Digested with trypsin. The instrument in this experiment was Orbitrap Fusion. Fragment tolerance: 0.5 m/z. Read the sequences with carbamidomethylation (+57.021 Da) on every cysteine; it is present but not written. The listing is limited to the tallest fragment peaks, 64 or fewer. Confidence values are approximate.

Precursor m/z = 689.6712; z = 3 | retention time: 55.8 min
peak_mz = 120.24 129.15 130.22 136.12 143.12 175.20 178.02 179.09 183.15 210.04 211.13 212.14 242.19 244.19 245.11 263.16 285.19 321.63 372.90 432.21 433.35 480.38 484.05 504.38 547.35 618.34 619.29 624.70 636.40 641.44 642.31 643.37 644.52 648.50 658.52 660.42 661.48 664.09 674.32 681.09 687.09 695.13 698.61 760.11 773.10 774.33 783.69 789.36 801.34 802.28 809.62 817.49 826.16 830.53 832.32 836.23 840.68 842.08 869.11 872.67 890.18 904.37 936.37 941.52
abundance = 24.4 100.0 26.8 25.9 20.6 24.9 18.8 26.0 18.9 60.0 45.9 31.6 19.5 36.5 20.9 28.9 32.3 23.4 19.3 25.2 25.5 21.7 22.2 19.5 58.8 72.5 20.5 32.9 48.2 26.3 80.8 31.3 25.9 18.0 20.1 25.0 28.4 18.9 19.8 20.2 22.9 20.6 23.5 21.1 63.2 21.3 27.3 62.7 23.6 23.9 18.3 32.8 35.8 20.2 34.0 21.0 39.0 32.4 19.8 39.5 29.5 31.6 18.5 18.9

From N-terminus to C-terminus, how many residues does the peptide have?
20 residues.

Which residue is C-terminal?
The residue is arginine (R).

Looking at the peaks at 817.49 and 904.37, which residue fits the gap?
They sit 86.88 apart, and that matches serine (S) (residue mass 87.03).

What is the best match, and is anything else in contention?
* HFFVELSTDSSGAAAGMALR [0.99]

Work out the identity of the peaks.
* 642.31 = b5-H2O
* 618.34 = y6
* 789.36 = b16++
* 547.35 = y5
* 817.49 = y9
* 285.19 = b2
* 904.37 = y10
* 643.37 = b5-H2O isotope
* 432.21 = b3
* 660.42 = b5
* 175.20 = y1
* 120.24 = imm F
* 143.12 = b2++
* 619.29 = y6 isotope

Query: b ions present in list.
b2, b3, b5 and b16.

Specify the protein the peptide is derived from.
Seizure protein 6 homolog (SEZ6, Q53EL9), residues 504 to 523.

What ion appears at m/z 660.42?
Ion: b5. m/z: 660.42. Corresponds to the first 5 residues (HFFVE), charge 1+.

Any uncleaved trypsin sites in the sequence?
No, none.